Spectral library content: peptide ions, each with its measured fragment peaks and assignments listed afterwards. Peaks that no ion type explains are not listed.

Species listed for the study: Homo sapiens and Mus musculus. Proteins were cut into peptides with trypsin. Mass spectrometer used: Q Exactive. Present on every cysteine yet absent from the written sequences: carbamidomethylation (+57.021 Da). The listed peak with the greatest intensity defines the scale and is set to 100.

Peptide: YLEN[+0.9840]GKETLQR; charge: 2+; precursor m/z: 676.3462
101.071 4 imm(Q)
102.055 4 imm(E)
136.075 67 imm(Y)
175.118 21 y1
186.123 5 int GK
215.139 5 int TL
243.134 5 int LE
249.159 100 a2
277.154 48 b2
303.176 6 y2
406.196 6 b3
473.750 20 y8^2
517.310 15 y4
521.225 6 b4
529.265 20 y9-H2O^2
538.270 26 y9^2
594.814 23 y10^2
646.350 20 y5
667.340 7 parent-H2O^2
667.847 11 parent-H2O^2 iso1
774.449 5 y6
831.463 28 y7
946.492 41 y8
1057.530 10 y9-H2O
1058.517 10 y9-NH3
1075.534 47 y9
Confidence: 0.99